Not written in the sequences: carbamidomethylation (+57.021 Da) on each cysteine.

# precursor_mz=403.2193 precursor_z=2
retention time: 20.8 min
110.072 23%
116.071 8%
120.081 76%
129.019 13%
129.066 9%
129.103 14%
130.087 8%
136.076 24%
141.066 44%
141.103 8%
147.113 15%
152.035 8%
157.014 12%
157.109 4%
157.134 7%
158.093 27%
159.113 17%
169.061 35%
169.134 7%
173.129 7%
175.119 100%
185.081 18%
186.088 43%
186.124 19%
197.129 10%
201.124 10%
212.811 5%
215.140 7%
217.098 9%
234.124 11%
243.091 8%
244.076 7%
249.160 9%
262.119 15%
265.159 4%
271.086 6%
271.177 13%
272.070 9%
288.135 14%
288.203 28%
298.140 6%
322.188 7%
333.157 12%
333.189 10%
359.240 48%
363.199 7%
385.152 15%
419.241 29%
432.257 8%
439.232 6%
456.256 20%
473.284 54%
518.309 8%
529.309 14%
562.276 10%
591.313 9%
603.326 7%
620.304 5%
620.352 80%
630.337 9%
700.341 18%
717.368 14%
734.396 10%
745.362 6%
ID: ANFNAIR [99%]
PTMs: none
Formula: C35H56N12O10
Error: -0.2 ppm
Protein: Collagen alpha-3(VI) chain (COL6A3, P12111)
Residues: 459-465
Specificity: one end was not made by the enzyme
Residues the ladder does not order: none
Fragment assignments:
120.081 → immonium F
157.109 → y1-H2O
158.093 → a2
169.061 → b2-NH3
175.119 → y1
186.088 → b2
234.124 → internal NF-CO
262.119 → internal NF
271.177 → y2-NH3
288.203 → y2
333.157 → b3
359.240 → y3
456.256 → y4-NH3
473.284 → y4
603.326 → y5-NH3
620.352 → y5
717.368 → y6-NH3
734.396 → y6

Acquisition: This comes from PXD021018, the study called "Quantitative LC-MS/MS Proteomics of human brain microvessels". Sampled organism(s): Homo sapiens. Brain microvessel protein solubilised with sodium deoxycholate, FASP digestion with Lys-C and trypsin, C18 desalting; 180 min reversed-phase gradient on UltiMate 3000 nanoLC coupled to Q Exactive HF, positive mode data-dependent acquisition. Experimental condition: material: brain microvessels; extract: tryptic peptides (FASP). Digested with trypsin. Tandem mass spectra were obtained on Q Exactive HF by means of HCD fragmentation.